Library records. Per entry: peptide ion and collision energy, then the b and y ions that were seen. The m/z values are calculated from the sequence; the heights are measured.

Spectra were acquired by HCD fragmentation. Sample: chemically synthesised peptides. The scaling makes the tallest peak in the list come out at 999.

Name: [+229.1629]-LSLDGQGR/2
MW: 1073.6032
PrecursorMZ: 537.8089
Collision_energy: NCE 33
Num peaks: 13
175.119 170 y1
232.140 40 y2
343.254 170 b1
417.220 999 y4
430.286 90 b2
532.247 40 y5
543.370 120 b3
645.331 50 y6
658.397 889 b4
715.419 90 b5
732.363 230 y7
843.477 150 b6
900.499 120 b7

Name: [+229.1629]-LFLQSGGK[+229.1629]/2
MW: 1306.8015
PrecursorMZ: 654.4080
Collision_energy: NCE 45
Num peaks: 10
343.254 999 b1
376.276 260 y1
433.297 190 y2
490.319 909 y3
577.351 310 y4
603.407 200 b3
705.409 150 y5
731.465 140 b4
818.497 130 b5
965.562 110 y7

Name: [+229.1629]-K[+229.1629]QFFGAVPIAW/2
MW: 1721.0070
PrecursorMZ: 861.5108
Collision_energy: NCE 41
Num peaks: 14
205.097 160 y1
276.134 140 y2
486.271 40 y4
533.826 929 b5^2
569.345 999 b6^2
587.428 180 b1
618.879 280 b7^2
667.405 10 b8^2
715.487 130 b2
862.555 120 b3
1009.624 140 b4
1066.645 350 b5
1137.682 400 b6
1236.750 100 b7

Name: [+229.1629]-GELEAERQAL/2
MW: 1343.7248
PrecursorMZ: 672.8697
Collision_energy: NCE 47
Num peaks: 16
132.102 180 y1
203.139 60 y2
287.192 200 b1
331.198 20 y3
344.193 40 y6^2
416.234 789 b2
487.299 170 y4
507.775 90 b7^2
529.318 529 b3
616.341 110 y5
658.361 999 b4
687.378 180 y6
729.398 350 b5
816.421 110 y7
858.441 220 b6
929.505 80 y8

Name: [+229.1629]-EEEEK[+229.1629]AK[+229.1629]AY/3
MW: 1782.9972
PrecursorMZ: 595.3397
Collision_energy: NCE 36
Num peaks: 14
182.081 100 y1
359.213 579 b1
488.255 689 b2
519.839 769 y5^2
552.303 450 b5^2
584.361 689 y6^2
587.821 370 b6^2
610.376 589 y3
617.298 599 b3
648.882 699 y7^2
681.413 649 y4
713.403 999 y8^2
746.341 649 b4
1167.714 60 y6

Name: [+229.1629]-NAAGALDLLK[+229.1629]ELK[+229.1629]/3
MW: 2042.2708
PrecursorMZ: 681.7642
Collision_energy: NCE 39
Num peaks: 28
344.213 360 b1
376.276 330 y1
415.250 320 b2
486.287 240 b3
488.334 170 y4^2
489.360 290 y2
543.309 120 b4
544.876 140 y5^2
601.418 999 y6^2
614.346 210 b5
618.402 260 y3
658.931 100 y7^2
713.445 190 b10^2
715.473 70 y8^2
727.430 100 b6
750.992 50 y9^2
777.966 240 b11^2
779.503 150 y10^2
815.021 160 y11^2
834.508 90 b12^2
842.457 490 b7
850.540 140 y12^2
955.541 100 b8
975.660 100 y4
1068.625 50 b9
1088.744 30 y5
1201.828 20 y6
1316.855 20 y7

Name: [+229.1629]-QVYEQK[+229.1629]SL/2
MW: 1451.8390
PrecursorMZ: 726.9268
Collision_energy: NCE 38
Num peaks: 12
358.229 999 b1
457.297 579 b2
576.392 240 y3
617.863 250 b6^2
620.361 310 b3
661.379 160 b7^2
704.450 400 y4
749.403 340 b4
833.493 280 y5
877.462 220 b5
996.556 430 y6
1095.625 450 y7

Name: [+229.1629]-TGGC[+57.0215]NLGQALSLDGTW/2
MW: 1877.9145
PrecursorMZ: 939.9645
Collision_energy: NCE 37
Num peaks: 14
205.097 390 y1
306.145 230 y2
331.218 120 b1
363.166 20 y3
388.239 80 b2
605.291 190 b4
719.334 999 b5
832.418 599 b6
889.440 420 b7
1017.498 659 b8
1088.536 609 b9
1201.620 230 b10
1288.652 110 b11
1516.763 30 b13

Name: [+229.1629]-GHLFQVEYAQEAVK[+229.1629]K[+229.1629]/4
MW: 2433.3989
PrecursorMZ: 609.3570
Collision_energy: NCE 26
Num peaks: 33
269.171 70 b3^2
342.705 150 b4^2
367.270 120 y2^2
376.276 80 y1
387.585 50 y6^3
406.734 999 b5^2
411.264 20 y7^3
416.805 150 y3^2
424.251 110 b2
452.323 310 y4^2
456.269 460 b6^2
465.618 40 y8^3
516.845 390 y5^2
520.790 849 b7^2
537.335 200 b3
580.874 739 y6^2
584.342 50 y11^3
602.322 390 b8^2
616.392 849 y7^2
633.364 30 y12^3
637.840 180 b9^2
684.403 210 b4
697.924 799 y8^2
701.869 60 b10^2
762.445 729 y9^2
766.391 80 b11^2
801.909 20 b12^2
811.980 390 y10^2
851.444 10 b13^2
876.009 130 y11^2
911.530 50 b6
949.543 20 y12^2
1040.573 30 b7

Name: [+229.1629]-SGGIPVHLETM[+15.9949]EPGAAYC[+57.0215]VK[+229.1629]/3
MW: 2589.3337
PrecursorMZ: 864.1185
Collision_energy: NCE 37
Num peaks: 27
317.202 20 b1
374.224 20 b2
376.276 300 y1
431.245 160 b3
439.258 829 b7^2
475.344 160 y2
495.800 220 b8^2
544.329 729 b4
547.797 90 y8^2
560.322 330 b9^2
610.845 140 b10^2
635.375 290 y3
641.382 120 b5
684.363 70 b11^2
740.450 999 b6
748.884 90 b12^2
798.438 250 y4
825.922 20 b14^2
861.440 30 b15^2
869.475 180 y5
877.509 160 b7
940.512 60 y6
990.593 40 b8
997.534 90 y7
1094.587 470 y8
1119.636 30 b9
1223.629 40 y9

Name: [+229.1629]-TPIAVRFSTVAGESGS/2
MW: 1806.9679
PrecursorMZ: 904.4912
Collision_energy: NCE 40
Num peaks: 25
106.050 70 y1
163.071 100 y2
250.103 80 y3
331.218 999 b1
428.271 10 b2
436.167 10 y5
507.205 30 y6
541.355 210 b3
551.335 30 b8^2
601.858 50 b9^2
612.392 410 b4
651.393 60 b10^2
686.911 50 b11^2
711.460 220 b5
715.422 60 b12^2
779.943 100 b13^2
823.459 20 b14^2
851.970 30 b15^2
1014.630 30 b7
1097.522 40 y11
1196.591 30 y12
1202.709 20 b9
1267.628 50 y13
1380.712 20 y14
1477.765 270 y15

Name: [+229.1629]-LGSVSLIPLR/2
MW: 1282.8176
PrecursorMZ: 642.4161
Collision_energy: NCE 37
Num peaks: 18
175.119 849 y1
288.203 20 y2
343.254 330 b1
385.256 440 y3
400.276 120 b2
487.308 190 b3
498.340 90 y4
586.376 200 b4
611.424 60 y5
673.408 629 b5
698.456 180 y6
786.492 999 b6
797.524 110 y7
884.556 120 y8
899.576 809 b7
941.578 719 y9
996.629 30 b8
1109.713 170 b9

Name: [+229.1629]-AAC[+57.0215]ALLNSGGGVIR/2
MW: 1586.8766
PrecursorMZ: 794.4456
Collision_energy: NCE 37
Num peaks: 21
175.119 869 y1
288.203 90 y2
301.207 999 b1
372.244 440 b2
444.293 80 y4
532.275 500 b3
558.336 170 y6
603.312 729 b4
645.368 230 y7
716.396 889 b5
759.411 290 y8
872.495 330 y9
943.523 290 b7
985.579 230 y10
1030.555 60 b8
1056.616 230 y11
1144.598 90 b10
1201.620 250 b11
1216.647 350 y12
1287.684 420 y13
1300.688 100 b12